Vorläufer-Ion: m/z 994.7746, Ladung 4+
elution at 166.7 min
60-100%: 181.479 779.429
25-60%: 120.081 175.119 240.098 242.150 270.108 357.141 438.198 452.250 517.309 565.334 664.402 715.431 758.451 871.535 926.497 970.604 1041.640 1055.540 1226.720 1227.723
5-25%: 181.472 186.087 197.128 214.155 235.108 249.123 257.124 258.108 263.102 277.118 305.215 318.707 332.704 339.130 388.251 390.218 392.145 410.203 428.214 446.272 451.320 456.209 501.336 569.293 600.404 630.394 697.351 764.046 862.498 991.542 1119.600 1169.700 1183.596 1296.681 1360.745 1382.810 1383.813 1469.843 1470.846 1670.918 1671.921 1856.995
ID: (+304.21)-M(+15.99)LVDFEQLQPGDSVIQNASNSGVGQAVIQIASALR
Conf.: near certain
Other possibilities: n/a
Calculated mass: 3975.0696 Da
Precursor mass error: -0.1 ppm
Source protein: Enoyl-[acyl-carrier-protein] reductase, mitochondrial (Mecr, Q9DCS3)
Protein positions: 174-208
Protein's organism: Mus musculus
Precursor neutral mass: 3975.069 Da
Residues the ladder does not order: Q9-A18, S19-N20, G22-V23, S32-L34
Peak labels: 175.119 [y1]; 446.272 [y4]; 517.309 [y5]; 630.394 [y6]; 758.451 [y7]; 871.535 [y8]; 970.604 [y9]; 1041.640 [y10]; 1169.700 [y11]; 1226.720 [y12]; 1382.810 [y14]; 1469.843 [y15]; 1670.918 [y17]; 452.250 [b1]; 565.334 [b2]; 664.402 [b3]; 779.429 [b4]; 926.497 [b5]; 1055.540 [b6]; 1183.596 [b7]; 1296.681 [b8]; 501.336 [b2-CH4SO]; 600.404 [b3-CH4SO]; 715.431 [b4-CH4SO]; 862.498 [b5-CH4SO]; 991.542 [b6-CH4SO]; 1119.600 [b7-CH4SO]; 1360.745 [b9-CH4SO]; 186.087 [internal NA]; 214.155 [internal QL-CO]; 235.108 [internal DF-CO]; 240.098 [internal EQ-H2O]; 242.150 [internal QL]; 249.123 [internal FE-CO]; 257.124 [internal GQA]; 258.108 [internal EQ]; 263.102 [internal DF]; 270.108 [internal PGD]; 277.118 [internal FE]; 357.141 [internal PGDS]; 392.145 [internal DFE]; 456.209 [internal PGDSV]; 569.293 [internal PGDSVI]; 120.081 [Imm-F]; 305.215 [tag ion]; 1227.723 [y12 M+1]; 1383.813 [y14 M+1]; 1470.846 [y15 M+1]; 1671.921 [y17 M+1]

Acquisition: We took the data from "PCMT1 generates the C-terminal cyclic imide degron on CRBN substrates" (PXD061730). Species listed for the study: Homo sapiens and Mus musculus. Digested with trypsin. Fragmentation by HCD; spectra measured on Orbitrap Eclipse.